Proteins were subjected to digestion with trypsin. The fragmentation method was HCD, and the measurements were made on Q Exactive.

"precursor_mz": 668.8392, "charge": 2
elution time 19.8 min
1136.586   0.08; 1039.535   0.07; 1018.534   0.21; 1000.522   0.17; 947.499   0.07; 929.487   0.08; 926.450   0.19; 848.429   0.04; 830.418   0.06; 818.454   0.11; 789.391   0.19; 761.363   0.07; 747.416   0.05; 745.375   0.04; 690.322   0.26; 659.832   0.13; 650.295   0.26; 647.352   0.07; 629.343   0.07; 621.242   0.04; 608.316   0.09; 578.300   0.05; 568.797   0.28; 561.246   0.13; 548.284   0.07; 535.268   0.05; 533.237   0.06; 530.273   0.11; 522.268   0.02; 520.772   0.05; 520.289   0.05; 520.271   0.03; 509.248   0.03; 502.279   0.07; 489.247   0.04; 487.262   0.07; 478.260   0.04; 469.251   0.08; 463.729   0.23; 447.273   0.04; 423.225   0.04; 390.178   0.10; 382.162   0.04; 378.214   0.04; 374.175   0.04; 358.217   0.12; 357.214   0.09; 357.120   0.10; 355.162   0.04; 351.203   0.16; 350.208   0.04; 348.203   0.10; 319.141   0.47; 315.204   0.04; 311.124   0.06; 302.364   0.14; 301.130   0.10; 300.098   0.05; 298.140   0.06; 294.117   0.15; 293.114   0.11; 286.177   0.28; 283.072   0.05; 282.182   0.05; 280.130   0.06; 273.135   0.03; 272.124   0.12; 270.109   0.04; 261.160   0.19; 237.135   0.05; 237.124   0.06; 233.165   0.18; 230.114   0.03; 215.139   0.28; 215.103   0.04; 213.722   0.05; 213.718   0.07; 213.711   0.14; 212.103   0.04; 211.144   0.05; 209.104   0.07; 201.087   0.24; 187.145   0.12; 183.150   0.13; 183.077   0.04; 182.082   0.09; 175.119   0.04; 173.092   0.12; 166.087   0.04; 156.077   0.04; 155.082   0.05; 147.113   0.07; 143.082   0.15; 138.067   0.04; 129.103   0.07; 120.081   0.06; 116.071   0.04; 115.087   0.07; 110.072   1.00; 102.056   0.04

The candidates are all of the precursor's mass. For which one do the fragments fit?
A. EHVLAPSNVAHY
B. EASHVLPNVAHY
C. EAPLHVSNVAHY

It's C: EAPLHVSNVAHY. b and y ions with a match: 10 for A, 11 for B and 20 for C.

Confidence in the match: very strong, 99%
Explained peaks:
* 182.08 = y1
* 319.14 = y2
* 390.18 = y3
* 489.25 = y4
* 690.32 = y6
* 789.39 = y7
* 926.45 = y8
* 463.73 = y8^2+
* 1039.54 = y9
* 520.27 = y9^2+
* 1136.59 = y10
* 568.80 = y10^2+
* 201.09 = b2
* 298.14 = b3
* 548.28 = b5
* 647.35 = b6
* 848.43 = b8
* 947.50 = b9
* 1018.53 = b10
* 578.30 = b11^2+
* 301.13 = y2-H2O
* 183.08 = b2-H2O
* 280.13 = b3-H2O
* 530.27 = b5-H2O
* 629.34 = b6-H2O
* 830.42 = b8-H2O
* 929.49 = b9-H2O
* 1000.52 = b10-H2O
* 102.06 = a1
* 173.09 = a2
* 520.29 = a5
* 659.83 = precursor-H2O^2+
* 183.15 = int. PL-CO
* 209.10 = int. AH
* 211.14 = int. PL
* 237.14 = int. HV
* 282.18 = int. APL
* 348.20 = int. PLH
* 447.27 = int. PLHV
* 110.07 = imm H